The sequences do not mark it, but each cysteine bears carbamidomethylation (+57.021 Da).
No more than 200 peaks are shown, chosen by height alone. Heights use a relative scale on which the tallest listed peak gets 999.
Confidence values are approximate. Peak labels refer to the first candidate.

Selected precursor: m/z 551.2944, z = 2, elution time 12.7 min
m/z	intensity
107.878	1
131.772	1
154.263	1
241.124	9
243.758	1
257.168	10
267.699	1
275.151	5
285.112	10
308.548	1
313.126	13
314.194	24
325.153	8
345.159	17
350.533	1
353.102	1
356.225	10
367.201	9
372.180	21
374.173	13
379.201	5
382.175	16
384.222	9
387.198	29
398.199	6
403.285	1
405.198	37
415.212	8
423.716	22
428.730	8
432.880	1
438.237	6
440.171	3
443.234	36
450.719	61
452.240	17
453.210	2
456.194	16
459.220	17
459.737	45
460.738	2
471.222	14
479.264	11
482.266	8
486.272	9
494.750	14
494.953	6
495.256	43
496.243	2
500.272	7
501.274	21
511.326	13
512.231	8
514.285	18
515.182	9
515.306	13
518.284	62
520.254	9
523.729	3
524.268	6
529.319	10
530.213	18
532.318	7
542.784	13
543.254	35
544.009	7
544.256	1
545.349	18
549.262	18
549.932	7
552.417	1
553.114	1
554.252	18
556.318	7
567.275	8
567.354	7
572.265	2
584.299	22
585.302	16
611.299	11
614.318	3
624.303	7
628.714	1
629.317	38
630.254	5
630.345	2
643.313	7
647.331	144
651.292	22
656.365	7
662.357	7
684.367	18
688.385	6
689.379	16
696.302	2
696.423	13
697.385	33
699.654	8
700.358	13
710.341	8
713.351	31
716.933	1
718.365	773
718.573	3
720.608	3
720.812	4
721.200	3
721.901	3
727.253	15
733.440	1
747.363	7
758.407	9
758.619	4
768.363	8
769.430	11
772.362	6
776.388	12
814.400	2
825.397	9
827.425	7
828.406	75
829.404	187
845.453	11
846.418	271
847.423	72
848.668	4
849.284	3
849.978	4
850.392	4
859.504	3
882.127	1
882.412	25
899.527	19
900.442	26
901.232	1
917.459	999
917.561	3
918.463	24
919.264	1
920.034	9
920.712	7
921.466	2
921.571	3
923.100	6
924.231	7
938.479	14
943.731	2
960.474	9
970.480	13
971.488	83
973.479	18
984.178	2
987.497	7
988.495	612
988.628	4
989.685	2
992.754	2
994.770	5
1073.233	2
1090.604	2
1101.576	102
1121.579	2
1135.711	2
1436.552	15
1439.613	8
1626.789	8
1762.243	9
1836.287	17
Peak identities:
- 405.198: y_3 +EEK
- 518.284: y_4 +L
- 647.331: y_5 +E
- 718.365: y_6 +A
- 846.418: y_7 +Q
- 423.716: y_7 2+
- 917.459: y_8 +A
- 988.495: y_9 +A
- 494.750: y_9 2+
- 384.222: b_4
- 584.299: b_6 +AE
- 697.385: b_7 +L
- 500.272: y_4-H2O
- 629.317: y_5-H2O
- 700.358: y_6-H2O
- 828.406: y_7-H2O
- 829.404: y_7-NH3
- 900.442: y_8-NH3
- 450.719: y_8-NH3 2+
- 970.480: y_9-H2O
- 367.201: b_4-NH3
- 438.237: b_5-NH3
- 567.275: b_6-NH3
- 542.784: p-NH3 2+
- 1101.576: p
- 585.302: b_6 iso1
- 847.423: y_7 iso1
- 918.463: y_8 iso1
Candidate: LAAQAELEEK
Conf.: 99%
Molecular formula: C47H80N12O18 | Precursor error: +2.6 ppm | Explained intensity: 74% | Backbone bonds with an ion: 7 of 9 | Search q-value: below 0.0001

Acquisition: The sample was sourced from Phytophthora nicotianae. Sample details: material: zoospore flagella membrane fraction; time: zoospore stage; medium: V8 liquid medium, then 2% water agar for 7 days, zoospores released in water; extract: membrane-enriched (Mem-PER), SDS-PAGE gel band in-gel tryptic digest. The peptides result from digestion with trypsin. Recorded on timsTOF Pro.